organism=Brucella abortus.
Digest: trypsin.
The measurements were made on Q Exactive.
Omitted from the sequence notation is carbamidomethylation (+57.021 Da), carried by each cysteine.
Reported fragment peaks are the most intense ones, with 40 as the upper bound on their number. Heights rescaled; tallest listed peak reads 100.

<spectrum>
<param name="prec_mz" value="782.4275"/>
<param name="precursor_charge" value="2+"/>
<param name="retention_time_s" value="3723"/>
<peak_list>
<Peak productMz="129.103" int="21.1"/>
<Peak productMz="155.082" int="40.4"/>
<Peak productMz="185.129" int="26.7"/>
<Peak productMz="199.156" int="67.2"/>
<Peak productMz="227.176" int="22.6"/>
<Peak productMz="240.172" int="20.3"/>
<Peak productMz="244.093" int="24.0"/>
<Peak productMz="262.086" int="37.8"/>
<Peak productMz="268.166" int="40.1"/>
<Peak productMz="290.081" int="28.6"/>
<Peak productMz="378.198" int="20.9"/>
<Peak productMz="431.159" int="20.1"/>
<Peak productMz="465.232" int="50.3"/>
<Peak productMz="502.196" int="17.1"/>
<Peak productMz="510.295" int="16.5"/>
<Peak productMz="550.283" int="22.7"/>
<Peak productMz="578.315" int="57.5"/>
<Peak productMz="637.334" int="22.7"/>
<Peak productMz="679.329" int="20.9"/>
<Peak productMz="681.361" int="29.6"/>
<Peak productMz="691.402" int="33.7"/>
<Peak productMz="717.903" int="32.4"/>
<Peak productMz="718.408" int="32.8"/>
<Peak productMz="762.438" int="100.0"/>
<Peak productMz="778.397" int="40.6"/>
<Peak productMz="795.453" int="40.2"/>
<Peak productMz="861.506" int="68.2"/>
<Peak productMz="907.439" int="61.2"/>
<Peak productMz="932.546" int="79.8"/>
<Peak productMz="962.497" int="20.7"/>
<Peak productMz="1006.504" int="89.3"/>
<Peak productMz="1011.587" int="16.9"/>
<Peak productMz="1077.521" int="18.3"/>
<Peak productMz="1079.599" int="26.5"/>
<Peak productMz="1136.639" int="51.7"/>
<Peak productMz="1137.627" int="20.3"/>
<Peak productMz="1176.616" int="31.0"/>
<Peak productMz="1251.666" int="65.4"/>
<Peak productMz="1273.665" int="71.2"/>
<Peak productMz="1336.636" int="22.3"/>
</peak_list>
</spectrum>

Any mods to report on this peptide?
No reportable modification.

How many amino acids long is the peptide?
Residues: 16.

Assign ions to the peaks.
378.198 y4, 465.232 y5, 578.315 y6, 691.402 y7, 762.438 y8, 861.506 y9, 932.546 y10, 1079.599 y11, 1136.639 y12, 1251.666 y13, 185.129 b2, 1273.665 b13, 129.103 y1-H2O, 681.361 y14-H2O++, 227.176 internal IL, 244.093 internal QD

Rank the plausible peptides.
{"LAQDGFAVAILSSSGK": 0.99}